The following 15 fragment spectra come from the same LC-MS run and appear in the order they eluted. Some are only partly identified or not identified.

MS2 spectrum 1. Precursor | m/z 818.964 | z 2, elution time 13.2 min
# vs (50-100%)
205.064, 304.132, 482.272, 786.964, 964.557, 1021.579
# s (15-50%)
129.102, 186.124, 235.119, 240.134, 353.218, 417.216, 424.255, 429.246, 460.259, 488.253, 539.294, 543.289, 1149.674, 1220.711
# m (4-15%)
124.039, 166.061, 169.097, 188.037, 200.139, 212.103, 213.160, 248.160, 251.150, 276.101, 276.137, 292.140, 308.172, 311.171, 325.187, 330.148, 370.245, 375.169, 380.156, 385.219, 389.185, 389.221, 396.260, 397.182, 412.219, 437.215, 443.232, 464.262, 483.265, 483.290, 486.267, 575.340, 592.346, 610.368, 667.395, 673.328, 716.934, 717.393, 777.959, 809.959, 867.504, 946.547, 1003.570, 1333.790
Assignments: {"129.102": "y1-H2O", "205.064": "b2", "213.160": "int(VL)", "235.119": "int(PH)", "240.134": "b3-CH4SO", "248.160": "y2", "276.137": "a3", "304.132": "b3", "353.218": "b4-CH4SO", "370.245": "int(LAK[+57.0215])", "385.219": "y3", "389.221": "a4", "417.216": "b4", "424.255": "b5-CH4SO", "460.259": "a5", "464.262": "y4-H2O", "482.272": "y4", "483.290": "int(PGSIK)", "488.253": "b5", "575.340": "y10++", "610.368": "y5", "667.395": "y12++", "716.934": "y13++", "786.964": "prec-CH4SO++", "809.959": "prec-H2O++", "867.504": "y8", "946.547": "y9-H2O", "964.557": "y9", "1149.674": "y10", "1220.711": "y11", "1333.790": "y12"}
ID: GM[+15.9949]VLAK[+57.0215]PGSIKPHTK 70%

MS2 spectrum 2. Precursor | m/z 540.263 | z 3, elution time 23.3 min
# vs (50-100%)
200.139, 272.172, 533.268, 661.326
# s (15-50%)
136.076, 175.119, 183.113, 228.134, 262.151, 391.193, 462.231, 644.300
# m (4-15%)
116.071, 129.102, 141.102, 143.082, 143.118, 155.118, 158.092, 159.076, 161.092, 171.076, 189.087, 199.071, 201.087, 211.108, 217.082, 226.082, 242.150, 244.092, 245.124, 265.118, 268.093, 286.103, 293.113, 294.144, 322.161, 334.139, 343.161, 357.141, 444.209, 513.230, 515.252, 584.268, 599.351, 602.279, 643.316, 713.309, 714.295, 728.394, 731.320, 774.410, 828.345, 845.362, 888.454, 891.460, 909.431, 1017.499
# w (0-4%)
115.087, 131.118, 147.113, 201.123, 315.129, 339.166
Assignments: {"115.087": "int(AA-CO)", "143.082": "int(AA)", "158.092": "y1-NH3", "175.119": "y1", "189.087": "int(ES-CO)", "199.071": "int(ES-H2O)", "200.139": "a2", "201.087": "int(AE)", "211.108": "b2-NH3", "217.082": "int(ES)", "226.082": "int(EN-H2O)", "228.134": "b2", "242.150": "int(LQ)", "244.092": "int(EN)", "245.124": "y2-NH3", "262.151": "y2", "315.129": "int(AEN)", "322.161": "y6-H2O++", "343.161": "b3", "391.193": "y3", "462.231": "y4", "515.252": "y5-H2O", "533.268": "y5", "643.316": "y6-H2O", "644.300": "y6-NH3", "661.326": "y6", "774.410": "y7", "888.454": "y8", "1017.499": "y9"}
ID: NLDNAAENLQAAESR selected as M+3 80% / NLDN[+0.9840]AAENLQAAESR selected as M+2 15%
Either deamidation, or the instrument picked a heavier isotope.
Protein: Flagellin (SAMN05660923_00219, A0A1H2QU08)

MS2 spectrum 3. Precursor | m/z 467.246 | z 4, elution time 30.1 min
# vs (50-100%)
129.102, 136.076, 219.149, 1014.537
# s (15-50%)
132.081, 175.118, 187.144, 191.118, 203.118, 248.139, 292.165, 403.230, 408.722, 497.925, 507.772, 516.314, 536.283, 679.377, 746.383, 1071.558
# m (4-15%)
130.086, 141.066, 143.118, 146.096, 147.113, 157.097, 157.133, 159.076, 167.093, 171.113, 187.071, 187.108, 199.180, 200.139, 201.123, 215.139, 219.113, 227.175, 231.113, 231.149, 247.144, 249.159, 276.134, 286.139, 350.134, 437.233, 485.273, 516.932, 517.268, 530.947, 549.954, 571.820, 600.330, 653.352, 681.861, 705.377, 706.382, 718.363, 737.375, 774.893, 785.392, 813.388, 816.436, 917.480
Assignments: {"129.102": "int(VG-CO)", "136.076": "immonium Y", "157.097": "int(VG)", "159.076": "int(GE-CO)", "175.118": "y1", "187.071": "int(GE)", "191.118": "a2", "199.180": "int(LL-CO)", "219.113": "b2", "219.149": "int(FV-CO)", "227.175": "int(LL)", "247.144": "int(FV)", "286.139": "int(VGE)", "350.134": "int(GEY)", "403.230": "y3", "408.722": "y6++", "497.925": "y11+++", "507.772": "y8++", "516.314": "y4", "516.932": "y12+++", "517.268": "y12+++ 13C", "549.954": "y13+++", "600.330": "y9++", "679.377": "y5", "681.861": "y10++", "737.375": "y11-H2O++", "746.383": "y11++", "774.893": "y12++", "816.436": "y6", "917.480": "y7", "1014.537": "y8"}
ID: AFVGEYK[+57.0215]PTHYLLDR 55% / [+57.0215]-AFVGEYKPTHYLLDR 10% / AFVGE[+57.0215]YKPTHYLLDR 5%
These differ only in where the modification sits.

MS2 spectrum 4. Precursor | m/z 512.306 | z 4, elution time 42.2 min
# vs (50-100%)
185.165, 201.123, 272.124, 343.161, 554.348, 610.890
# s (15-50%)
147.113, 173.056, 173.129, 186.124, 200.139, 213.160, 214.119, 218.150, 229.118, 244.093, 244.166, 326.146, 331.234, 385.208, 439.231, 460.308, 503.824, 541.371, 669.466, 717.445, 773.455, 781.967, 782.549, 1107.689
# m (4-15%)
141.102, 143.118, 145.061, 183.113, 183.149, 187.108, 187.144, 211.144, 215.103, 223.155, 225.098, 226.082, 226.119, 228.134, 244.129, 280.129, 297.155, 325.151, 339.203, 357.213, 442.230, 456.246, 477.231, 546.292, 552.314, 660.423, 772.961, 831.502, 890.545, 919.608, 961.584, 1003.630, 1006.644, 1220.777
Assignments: none
ID: none found

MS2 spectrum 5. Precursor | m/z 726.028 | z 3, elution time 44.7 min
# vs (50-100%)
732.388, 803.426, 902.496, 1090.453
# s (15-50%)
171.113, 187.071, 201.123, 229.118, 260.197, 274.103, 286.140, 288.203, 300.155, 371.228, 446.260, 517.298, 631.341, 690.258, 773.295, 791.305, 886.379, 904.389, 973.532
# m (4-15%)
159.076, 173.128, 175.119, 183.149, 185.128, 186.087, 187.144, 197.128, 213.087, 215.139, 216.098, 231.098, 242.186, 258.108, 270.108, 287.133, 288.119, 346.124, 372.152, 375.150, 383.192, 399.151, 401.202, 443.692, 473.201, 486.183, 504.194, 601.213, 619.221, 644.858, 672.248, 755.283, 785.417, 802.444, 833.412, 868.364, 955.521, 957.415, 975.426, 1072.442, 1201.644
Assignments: {"159.076": "int(GE-CO)", "171.113": "int(AV)", "185.128": "int(IA)", "186.087": "int(NA)", "187.071": "int(GE)", "187.144": "int(TI-CO)", "197.128": "int(TI-H2O)", "201.123": "int(DI-CO)", "213.087": "int(ET-H2O)", "215.139": "int(TI)", "216.098": "int(TN)", "229.118": "int(DI)", "231.098": "int(ET)", "242.186": "y2-H2O", "258.108": "int(AGQ[+0.9840])", "260.197": "y2", "270.108": "int(GET-H2O)", "274.103": "b3", "287.133": "int(ATN)", "288.119": "int(GET)", "300.155": "int(IAD)", "346.124": "int(TED)", "371.228": "y3-H2O", "372.152": "int(NAGQ[+0.9840])", "375.150": "b4", "401.202": "int(DATI)", "446.260": "y4", "486.183": "b5-H2O", "504.194": "b5", "517.298": "y5", "601.213": "b6-H2O", "619.221": "b6", "631.341": "y6", "672.248": "b7-H2O", "690.258": "b7", "732.388": "y7", "773.295": "b8-H2O", "785.417": "y8-H2O", "791.305": "b8", "803.426": "y8", "886.379": "b9-H2O", "902.496": "y9", "904.389": "b9", "955.521": "y10-H2O", "957.415": "b10-H2O", "973.532": "y10", "975.426": "b10", "1072.442": "b11-H2O", "1090.453": "b11", "1201.644": "y12"}
ID: SGETEDATIADIAVATNAGQ[+0.9840]IK 98%
Protein: Enolase (eno, A3DBQ5)

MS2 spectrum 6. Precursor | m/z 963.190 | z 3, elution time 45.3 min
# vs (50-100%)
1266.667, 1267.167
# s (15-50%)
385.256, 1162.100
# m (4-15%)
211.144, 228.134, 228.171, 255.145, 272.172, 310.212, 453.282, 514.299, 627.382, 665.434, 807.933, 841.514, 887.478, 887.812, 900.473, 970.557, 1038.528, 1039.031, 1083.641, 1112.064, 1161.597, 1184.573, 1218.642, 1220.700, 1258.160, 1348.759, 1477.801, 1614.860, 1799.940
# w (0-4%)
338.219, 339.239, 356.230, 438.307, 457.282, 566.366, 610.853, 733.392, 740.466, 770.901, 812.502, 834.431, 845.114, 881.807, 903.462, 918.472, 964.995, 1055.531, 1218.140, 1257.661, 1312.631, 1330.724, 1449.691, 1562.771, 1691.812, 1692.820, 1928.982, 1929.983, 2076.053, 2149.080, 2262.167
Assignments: none
ID: no peptide assigned

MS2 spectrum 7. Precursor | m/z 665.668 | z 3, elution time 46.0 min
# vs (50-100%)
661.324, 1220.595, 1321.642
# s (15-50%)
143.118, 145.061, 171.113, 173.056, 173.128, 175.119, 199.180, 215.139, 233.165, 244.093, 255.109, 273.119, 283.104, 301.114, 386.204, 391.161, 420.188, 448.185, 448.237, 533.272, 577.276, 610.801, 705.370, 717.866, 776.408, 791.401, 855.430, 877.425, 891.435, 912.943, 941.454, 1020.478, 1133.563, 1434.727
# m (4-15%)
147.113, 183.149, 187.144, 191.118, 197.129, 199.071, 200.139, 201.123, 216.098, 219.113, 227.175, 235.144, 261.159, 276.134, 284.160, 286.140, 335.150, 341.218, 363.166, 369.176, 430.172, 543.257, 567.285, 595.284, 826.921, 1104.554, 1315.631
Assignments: {"143.118": "a2", "145.061": "int(GN[+0.9840]-CO)", "171.113": "b2", "173.056": "int(GN[+0.9840])", "173.128": "int(SL-CO)", "175.119": "y1", "187.144": "int(IT-CO)", "191.118": "int(AF-CO)", "197.129": "int(IT-H2O)", "200.139": "int(AK)", "201.123": "int(SL)", "215.139": "int(IT)", "219.113": "int(AF)", "233.165": "int(FI-CO)", "244.093": "int(N[+0.9840]GA)", "261.159": "int(FI)", "276.134": "int(GAF)", "286.140": "b3", "301.114": "int(GN[+0.9840]GA)", "335.150": "y2", "391.161": "int(N[+0.9840]GAF)", "448.237": "y3", "543.257": "b6-H2O", "567.285": "y9++", "577.276": "y4", "610.801": "y10++", "661.324": "y11++", "705.370": "y5", "717.866": "y12++", "776.408": "y6", "791.401": "y13++", "826.921": "y14++", "855.430": "y15++", "891.435": "y7", "912.943": "y16++", "941.454": "y17++", "1020.478": "y8", "1104.554": "b11", "1133.563": "y9", "1220.595": "y10", "1321.642": "y11", "1434.727": "y12"}
ID: LGN[+0.9840]GAFITSLEDAKELC[+57.0215]R 99%
Protein: thymidine phosphorylase (pdp, B5Y8P2)

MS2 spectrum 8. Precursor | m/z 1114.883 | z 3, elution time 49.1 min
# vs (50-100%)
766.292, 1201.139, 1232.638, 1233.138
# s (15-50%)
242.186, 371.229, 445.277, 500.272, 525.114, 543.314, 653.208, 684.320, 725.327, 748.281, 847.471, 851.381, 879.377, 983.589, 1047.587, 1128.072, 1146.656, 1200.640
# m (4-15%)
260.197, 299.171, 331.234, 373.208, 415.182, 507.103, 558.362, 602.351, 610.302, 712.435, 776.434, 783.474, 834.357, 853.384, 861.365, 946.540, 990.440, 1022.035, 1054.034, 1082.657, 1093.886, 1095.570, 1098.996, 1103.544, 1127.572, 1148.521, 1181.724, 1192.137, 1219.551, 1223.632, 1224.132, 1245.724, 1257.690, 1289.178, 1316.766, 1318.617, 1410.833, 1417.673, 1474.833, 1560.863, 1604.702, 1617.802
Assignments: {"242.186": "b2", "260.197": "y2", "299.171": "int(INA)", "331.234": "y3", "371.229": "b3", "445.277": "y4", "500.272": "b4", "525.114": "int(EEC[+47.9847]D)", "558.362": "y5", "610.302": "int(PIFHD)", "712.435": "y7-CH4SO", "725.327": "int(PIFHDD)", "748.281": "b6-H2O", "766.292": "b6", "776.434": "y7", "783.474": "y8-CH4SO", "847.471": "y8", "851.381": "a7", "861.365": "b7-H2O", "879.377": "b7", "946.540": "y9", "983.589": "y10-CH4SO", "1022.035": "y20-CH4SO++", "1047.587": "y10", "1054.034": "y20++", "1082.657": "y11-CH4SO", "1095.570": "y21-CH4SO++", "1098.996": "b19++", "1127.572": "y21++", "1128.072": "y21++ 13C", "1146.656": "y11", "1148.521": "b20++", "1181.724": "y12-CH4SO", "1200.640": "y23-CH4SO++", "1201.139": "y23-CH4SO++ 13C", "1219.551": "b10-NH3", "1223.632": "y23-H2O++", "1224.132": "y23-NH3++", "1232.638": "y23++", "1233.138": "y23++ 13C", "1245.724": "y12", "1289.178": "y24++", "1316.766": "y13", "1410.833": "y15-CH4SO", "1474.833": "y15"}
ID: LKEEC[+47.9847]DIPIFHDDQHGTAVVTVAAM[+15.9949]INALK 90%
Protein: Malic protein NAD-binding protein (Cthe_0344, A3DCA3)

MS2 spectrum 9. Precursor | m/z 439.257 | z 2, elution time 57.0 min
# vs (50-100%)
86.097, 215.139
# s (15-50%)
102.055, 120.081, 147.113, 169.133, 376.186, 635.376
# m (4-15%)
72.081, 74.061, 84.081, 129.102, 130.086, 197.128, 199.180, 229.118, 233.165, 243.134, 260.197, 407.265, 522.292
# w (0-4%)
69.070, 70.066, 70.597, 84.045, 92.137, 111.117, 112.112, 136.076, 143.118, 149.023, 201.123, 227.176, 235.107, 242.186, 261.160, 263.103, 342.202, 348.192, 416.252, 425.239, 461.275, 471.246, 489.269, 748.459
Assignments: {"72.081": "immonium V", "84.045": "immonium E-H2O", "84.081": "immonium K-NH3", "86.097": "immonium L/I", "102.055": "a1", "120.081": "immonium F", "129.102": "y1-H2O", "130.086": "y1-NH3", "147.113": "y1", "201.123": "int(VE-CO)", "215.139": "a2", "229.118": "int(VE)", "233.165": "int(FL-CO)", "242.186": "y2-H2O", "243.134": "b2", "260.197": "y2", "261.160": "int(FL)", "342.202": "b3", "376.186": "int(VEF)", "407.265": "y3", "471.246": "b4", "489.269": "int(IVEF)", "635.376": "y5", "748.459": "y6"}
ID: EIVEFLK 55% / EILN[+0.9840]FLK 35%
More than one sequence is compatible with the scan.

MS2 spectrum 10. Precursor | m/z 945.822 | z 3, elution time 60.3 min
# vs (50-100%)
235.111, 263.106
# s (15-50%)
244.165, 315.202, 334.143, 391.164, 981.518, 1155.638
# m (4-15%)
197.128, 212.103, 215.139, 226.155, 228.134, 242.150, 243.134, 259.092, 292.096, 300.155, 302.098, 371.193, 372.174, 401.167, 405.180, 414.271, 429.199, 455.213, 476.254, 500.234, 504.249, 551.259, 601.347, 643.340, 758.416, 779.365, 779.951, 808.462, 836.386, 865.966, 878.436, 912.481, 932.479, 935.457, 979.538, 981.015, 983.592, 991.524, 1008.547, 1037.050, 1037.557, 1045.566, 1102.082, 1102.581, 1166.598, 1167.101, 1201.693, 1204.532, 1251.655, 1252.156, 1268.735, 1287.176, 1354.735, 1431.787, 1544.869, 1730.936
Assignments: {"197.128": "int(IT-H2O)", "215.139": "int(IT)", "226.155": "y2-H2O", "228.134": "int(VAG)", "235.111": "a2", "242.150": "int(AGL)", "243.134": "int(LE)", "244.165": "y2", "259.092": "int(EE)", "263.106": "b2", "300.155": "int(GLE)", "315.202": "y3", "334.143": "b3", "371.193": "int(AGLE)", "372.174": "int(LEE)", "391.164": "b4", "414.271": "y4", "429.199": "int(GLEE)", "476.254": "a5", "504.249": "b5", "643.340": "y6", "865.966": "y16++", "981.015": "y18++", "981.518": "y18++ 13C", "983.592": "y9", "1037.557": "y19++", "1102.082": "y20++", "1102.581": "y20++ 13C", "1155.638": "y11", "1166.598": "y21++", "1167.101": "y21++ 13C", "1251.655": "y23++", "1252.156": "y23++ 13C", "1287.176": "y24++", "1431.787": "y13", "1544.869": "y14", "1730.936": "y16"}
ID: M[+31.9898]VAGLEEITEGELYIGDKLVNDVAPK 90%
Protein: ABC transporter related protein (Cthe_1862, A3DGK4)

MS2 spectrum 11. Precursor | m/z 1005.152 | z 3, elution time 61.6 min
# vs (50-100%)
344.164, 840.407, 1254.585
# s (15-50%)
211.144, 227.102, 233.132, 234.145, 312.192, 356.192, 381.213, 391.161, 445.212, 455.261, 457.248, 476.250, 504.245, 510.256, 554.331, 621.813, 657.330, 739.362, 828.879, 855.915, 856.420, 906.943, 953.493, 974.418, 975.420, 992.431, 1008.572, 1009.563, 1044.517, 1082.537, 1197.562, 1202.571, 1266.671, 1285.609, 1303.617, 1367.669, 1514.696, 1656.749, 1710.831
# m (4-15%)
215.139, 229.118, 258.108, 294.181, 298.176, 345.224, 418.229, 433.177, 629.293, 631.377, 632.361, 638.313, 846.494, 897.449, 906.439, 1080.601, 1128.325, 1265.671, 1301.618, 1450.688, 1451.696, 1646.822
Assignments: {"211.144": "int(PI)", "215.139": "int(IT)", "229.118": "int(DL)", "234.145": "y2", "258.108": "int(QE)", "294.181": "int(TPI-H2O)", "298.176": "int(TPV)", "312.192": "int(TPI)", "344.164": "int(PVM[+15.9949])", "381.213": "y3", "391.161": "b4", "433.177": "int(M[+15.9949]IGD)", "445.212": "int(TPVM[+15.9949])", "457.248": "int(PVM[+15.9949]I)", "476.250": "a5", "504.245": "b5", "510.256": "y4", "629.293": "int(PVM[+15.9949]IGD)", "638.313": "y5", "739.362": "y6", "840.407": "y7", "855.915": "y15++", "856.420": "y15++ 13C", "906.439": "y16++", "906.943": "y16++ 13C", "953.493": "y8", "974.418": "b10-H2O", "975.420": "b10-H2O 13C", "992.431": "b10", "1082.537": "y9", "1197.562": "y10", "1202.571": "b12", "1254.585": "y11", "1285.609": "b13-H2O", "1303.617": "b13", "1367.669": "y12", "1514.696": "y13", "1646.822": "y15-CH4SO", "1710.831": "y15"}
ID: AGFDLGN[+0.9840]SQTPITPVM[+15.9949]IGDEITTQEFSK 55% / AGFDLGNSQ[+0.9840]TPITPVM[+15.9949]IGDEITTQEFSK 40%
These differ only in where the modification sits.
Protein: 8-amino-7-oxononanoate synthase (COPRO5265_1289, B5Y9Z4)

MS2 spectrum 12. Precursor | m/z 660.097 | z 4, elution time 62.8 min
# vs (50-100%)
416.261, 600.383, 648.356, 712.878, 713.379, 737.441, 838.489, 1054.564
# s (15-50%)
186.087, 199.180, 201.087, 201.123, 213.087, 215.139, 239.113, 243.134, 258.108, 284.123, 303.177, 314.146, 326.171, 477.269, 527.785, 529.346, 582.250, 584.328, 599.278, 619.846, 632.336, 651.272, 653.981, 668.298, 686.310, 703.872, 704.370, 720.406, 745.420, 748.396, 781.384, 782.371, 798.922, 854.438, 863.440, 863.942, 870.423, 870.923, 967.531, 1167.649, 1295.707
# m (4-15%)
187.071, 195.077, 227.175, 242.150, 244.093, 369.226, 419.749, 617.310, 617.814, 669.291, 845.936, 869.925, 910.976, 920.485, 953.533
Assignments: {"186.087": "b2", "242.150": "int(GAL)", "258.108": "int(AEG)", "303.177": "y2", "314.146": "b3", "369.226": "y6++", "416.261": "y3", "529.346": "y4", "582.250": "b6-NH3", "599.278": "b6", "600.383": "y5", "668.298": "b7-H2O", "686.310": "b7", "737.441": "y6", "781.384": "b8-H2O", "782.371": "b8-NH3"}
ID: NAQDGISLIQTAEGALDEAHAILQR selected as M+3 90%
Protein: Flagellin (SAMN05660923_00219, A0A1H2QU08)

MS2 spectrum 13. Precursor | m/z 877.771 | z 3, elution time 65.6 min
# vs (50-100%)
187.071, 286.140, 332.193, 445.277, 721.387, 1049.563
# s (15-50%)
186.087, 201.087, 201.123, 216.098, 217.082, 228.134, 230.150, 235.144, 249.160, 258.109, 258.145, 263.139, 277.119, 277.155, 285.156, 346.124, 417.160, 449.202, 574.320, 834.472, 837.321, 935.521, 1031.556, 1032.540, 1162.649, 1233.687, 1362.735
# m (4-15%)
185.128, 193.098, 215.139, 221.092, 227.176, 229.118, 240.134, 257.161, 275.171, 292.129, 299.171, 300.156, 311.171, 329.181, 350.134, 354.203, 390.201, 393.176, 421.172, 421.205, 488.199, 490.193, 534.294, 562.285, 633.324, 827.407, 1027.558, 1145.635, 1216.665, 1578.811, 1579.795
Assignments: {"185.128": "int(IA)", "186.087": "int(GQ)", "187.071": "b2", "193.098": "int(GY-CO)", "201.087": "int(AE)", "201.123": "int(Q[+0.9840]V-CO)", "215.139": "int(TL)", "216.098": "int(NT)", "217.082": "int(SE)", "221.092": "int(GY)", "228.134": "int(IN)", "229.118": "int(Q[+0.9840]V)", "235.144": "int(VY-CO)", "249.160": "int(YI-CO)", "257.161": "y2-H2O", "258.109": "int(AEG)", "258.145": "a3", "263.139": "int(VY)", "275.171": "y2", "277.119": "int(FE)", "277.155": "int(YI)", "286.140": "b3", "292.129": "int(GYA)", "299.171": "int(AIN)", "300.156": "int(ELG)", "311.171": "int(INT-H2O)", "329.181": "int(INT)", "332.193": "y3", "346.124": "int(SEE)", "350.134": "int(EGY)", "390.201": "int(LFE)", "417.160": "int(ASEE)", "421.172": "int(AEGY)", "421.205": "a4", "445.277": "y4", "449.202": "b4", "534.294": "a5", "562.285": "b5", "574.320": "y5", "633.324": "b6", "721.387": "y6", "834.472": "y7", "935.521": "y8", "1031.556": "y9-H2O", "1032.540": "y9-NH3", "1049.563": "y9", "1162.649": "y10", "1216.665": "y11-NH3", "1233.687": "y11", "1362.735": "y12", "1578.811": "y14"}
ID: GQ[+0.9840]VYIAEGYASEEAINTLFELGQK 95%
Protein: 5,10-methenyltetrahydromethanopterin hydrogenase (hmd, Q50758)

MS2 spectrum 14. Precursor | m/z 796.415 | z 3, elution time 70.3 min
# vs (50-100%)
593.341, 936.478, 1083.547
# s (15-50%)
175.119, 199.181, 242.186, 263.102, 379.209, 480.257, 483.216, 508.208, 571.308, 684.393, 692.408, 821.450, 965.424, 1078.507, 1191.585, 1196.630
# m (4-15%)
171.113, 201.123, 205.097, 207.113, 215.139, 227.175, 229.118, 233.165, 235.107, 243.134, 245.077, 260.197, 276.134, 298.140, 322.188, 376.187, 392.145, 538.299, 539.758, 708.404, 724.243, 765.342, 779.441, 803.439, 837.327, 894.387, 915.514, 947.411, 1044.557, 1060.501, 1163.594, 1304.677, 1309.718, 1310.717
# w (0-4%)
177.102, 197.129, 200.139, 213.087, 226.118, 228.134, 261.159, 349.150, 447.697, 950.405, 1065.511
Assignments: {"175.119": "y1", "177.102": "int(GF-CO)", "197.129": "int(IT-H2O)", "199.181": "int(LL-CO)", "201.123": "int(EV-CO)", "205.097": "int(GF)", "215.139": "int(IT)", "227.175": "int(LL)", "229.118": "int(EV)", "233.165": "int(IF-CO)", "235.107": "int(FD-CO)", "242.186": "b2", "245.077": "int(DE)", "261.159": "int(IF)", "263.102": "int(FD)", "322.188": "y2", "376.187": "int(IFD)", "379.209": "y3", "392.145": "int(FDE)", "447.697": "b7++", "480.257": "y4", "483.216": "b8++", "508.208": "b4", "539.758": "b9++", "593.341": "y5", "692.408": "y6", "765.342": "b6", "803.439": "y7-H2O", "821.450": "y7", "894.387": "b7", "936.478": "y8", "947.411": "b8-H2O", "965.424": "b8", "1060.501": "b9-H2O", "1078.507": "b9", "1083.547": "y9", "1163.594": "a10", "1191.585": "b10", "1196.630": "y10", "1304.677": "b11", "1309.718": "y11", "1310.717": "y11 13C"}
ID: KLC[+47.9847]DKEEALLIFDEVITGFR 70%

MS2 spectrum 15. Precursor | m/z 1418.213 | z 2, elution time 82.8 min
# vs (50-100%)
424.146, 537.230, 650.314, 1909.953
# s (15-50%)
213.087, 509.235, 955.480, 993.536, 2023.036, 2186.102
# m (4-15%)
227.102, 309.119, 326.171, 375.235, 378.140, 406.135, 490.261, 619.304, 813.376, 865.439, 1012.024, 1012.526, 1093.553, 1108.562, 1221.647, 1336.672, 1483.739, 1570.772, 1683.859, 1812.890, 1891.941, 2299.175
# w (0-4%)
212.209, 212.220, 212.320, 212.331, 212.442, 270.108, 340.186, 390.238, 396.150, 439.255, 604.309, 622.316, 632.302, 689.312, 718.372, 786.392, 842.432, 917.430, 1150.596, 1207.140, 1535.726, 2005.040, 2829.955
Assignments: {"213.087": "int(PD)", "227.102": "int(PE)", "270.108": "int(GPD)", "309.119": "b4", "326.171": "int(PDL)", "340.186": "int(LPE)", "375.235": "y3", "390.238": "int(LIY)", "396.150": "a5", "406.135": "b5-H2O", "424.146": "b5", "439.255": "int(PDLI)", "490.261": "y4", "509.235": "a6", "537.230": "b6", "619.304": "y5", "622.316": "a7", "632.302": "b7-H2O", "650.314": "b7", "689.312": "int(PELSFD)", "718.372": "y6", "813.376": "b8", "842.432": "y14++", "865.439": "y7", "955.480": "y16++", "993.536": "y8", "1012.024": "y17++", "1012.526": "y17++ 13C", "1093.553": "y18++", "1108.562": "y9", "1221.647": "y10", "1336.672": "y11", "1483.739": "y12", "1570.772": "y13", "1683.859": "y14", "1812.890": "y15", "1891.941": "y16-H2O", "1909.953": "y16", "2005.040": "y17-H2O", "2023.036": "y17", "2186.102": "y18", "2299.175": "y19"}
ID: GN[-17.0265]GPDLIYLPELSFDIDKFVEDVTR 70%

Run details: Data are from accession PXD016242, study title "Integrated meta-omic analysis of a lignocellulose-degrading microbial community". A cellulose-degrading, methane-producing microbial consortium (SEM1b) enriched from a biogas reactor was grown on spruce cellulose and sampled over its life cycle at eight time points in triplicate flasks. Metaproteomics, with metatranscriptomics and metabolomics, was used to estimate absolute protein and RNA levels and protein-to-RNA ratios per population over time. Cells separated from substrate by centrifugation, bead-beating lysis, SDS-PAGE with each lane cut into 16 slices, in-gel trypsin digestion, C18 desalting; nanoLC-MS/MS on Q Exactive, 90 min gradient, data-dependent top-10, label-free quantification. The sample: organism: SEM1b microbial consortium (Ruminiclostridium thermocellum, Coprothermobacter proteolyticus, Methanothermobacter thermautotrophicus and others); material: cells from culture; medium: spruce cellulose medium; time: 23 h. The protease used was trypsin. Fragment spectra were generated by HCD and measured on Q Exactive.